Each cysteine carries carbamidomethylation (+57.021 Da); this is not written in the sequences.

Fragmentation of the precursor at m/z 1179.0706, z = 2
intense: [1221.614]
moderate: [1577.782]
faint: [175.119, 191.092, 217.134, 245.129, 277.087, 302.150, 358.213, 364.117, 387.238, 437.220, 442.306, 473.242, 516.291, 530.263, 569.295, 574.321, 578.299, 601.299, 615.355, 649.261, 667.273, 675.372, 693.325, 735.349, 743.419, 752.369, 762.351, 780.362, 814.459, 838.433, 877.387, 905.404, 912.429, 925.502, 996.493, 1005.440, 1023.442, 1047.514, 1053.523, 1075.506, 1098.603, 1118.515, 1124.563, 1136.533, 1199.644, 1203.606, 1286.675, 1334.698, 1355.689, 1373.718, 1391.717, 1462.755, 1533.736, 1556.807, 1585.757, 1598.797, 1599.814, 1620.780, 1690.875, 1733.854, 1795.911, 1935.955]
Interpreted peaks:
| m/z | ion |
|---|---|
| 574.32 | y6 |
| 675.37 | y7 |
| 838.43 | y8 |
| 996.49 | y10 |
| 1053.52 | y11 |
| 1124.56 | y12 |
| 1221.61 | y13 |
| 1334.70 | y14 |
| 1391.72 | y15 |
| 1462.76 | y16 |
| 1577.78 | y17 |
| 1690.88 | y18 |
| 667.27 | b6 |
| 780.36 | b7 |
| 1023.44 | b10 |
| 1136.53 | b11 |
| 1203.61 | y13-H2O |
| 1373.72 | y15-H2O |
| 649.26 | b6-H2O |
| 762.35 | b7-H2O |
| 1005.44 | b10-H2O |
| 1118.52 | b11-H2O |
| 752.37 | a7 |
| 217.13 | int PF-CO |
| 245.13 | int PF |
| 302.15 | int GPF |
| 358.21 | int PFI |
| 473.24 | int PFID |
| 601.30 | int PFIDAG |
Proposed peptide: SDYGPFIDAGIPAGGTYTGAEGLK 99%
Chemical formula: C106H157N25O36 | Calculated mass: 2356.1223 Da | Share of listed intensity explained: 67% | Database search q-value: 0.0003 | Protein: Leupeptin-inactivating enzyme 1 (lieA2, A0ABY3ZF77) | Organism: Streptomyces rimosus

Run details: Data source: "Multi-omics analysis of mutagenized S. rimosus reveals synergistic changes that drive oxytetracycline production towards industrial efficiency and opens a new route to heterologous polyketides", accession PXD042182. Sampled organism(s): Streptomyces rimosus subsp. rimosus. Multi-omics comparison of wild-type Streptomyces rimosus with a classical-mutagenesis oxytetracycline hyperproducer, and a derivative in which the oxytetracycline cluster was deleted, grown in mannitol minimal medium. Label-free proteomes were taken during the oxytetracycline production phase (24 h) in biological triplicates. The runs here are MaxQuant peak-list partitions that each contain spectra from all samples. The sample: material: cells. The enzyme used for digestion was trypsin. Data were collected on Q Exactive HF. These are deconvoluted peaks, so an ion of higher charge, the precursor included, can appear at its 1+ m/z.